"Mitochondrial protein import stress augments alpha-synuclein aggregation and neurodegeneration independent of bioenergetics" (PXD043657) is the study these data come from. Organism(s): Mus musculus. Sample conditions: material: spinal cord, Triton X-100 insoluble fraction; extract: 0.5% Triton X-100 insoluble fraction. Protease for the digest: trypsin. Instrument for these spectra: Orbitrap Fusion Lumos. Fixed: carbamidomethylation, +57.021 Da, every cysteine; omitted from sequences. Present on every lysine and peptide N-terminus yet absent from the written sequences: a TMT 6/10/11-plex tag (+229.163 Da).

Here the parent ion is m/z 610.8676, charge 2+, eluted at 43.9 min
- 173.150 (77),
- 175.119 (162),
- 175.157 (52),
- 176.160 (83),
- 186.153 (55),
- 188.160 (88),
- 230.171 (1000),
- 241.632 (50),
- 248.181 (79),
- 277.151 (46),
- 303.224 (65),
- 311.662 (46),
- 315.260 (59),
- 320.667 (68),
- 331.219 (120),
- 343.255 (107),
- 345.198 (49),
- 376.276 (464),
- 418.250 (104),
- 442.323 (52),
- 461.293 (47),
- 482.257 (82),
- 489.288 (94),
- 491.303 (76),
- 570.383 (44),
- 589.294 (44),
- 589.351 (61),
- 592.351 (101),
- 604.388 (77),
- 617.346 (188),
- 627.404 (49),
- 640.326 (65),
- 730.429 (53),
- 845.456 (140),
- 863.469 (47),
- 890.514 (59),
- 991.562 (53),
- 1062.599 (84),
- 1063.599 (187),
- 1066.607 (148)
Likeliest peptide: TSAQLDK
Conf.: confident, 99%
Modified residues: only the fixed ones
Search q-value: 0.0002
Taxon: Mus musculus
Measured neutral mass: 1219.721 Da
Order not shown by the fragments: none
Fragment annotation: y1 +K (376.28); y2 +D (491.30); y3 +L (604.39); y6 +SAQ (890.51); b1 +T (331.22); b2 +S (418.25); b3 +A (489.29); b4 +Q (617.35); b5 +L (730.43); b6 +D (845.46); a1 (303.22); a3 (461.29); a4 (589.35); cleaved tag (230.17)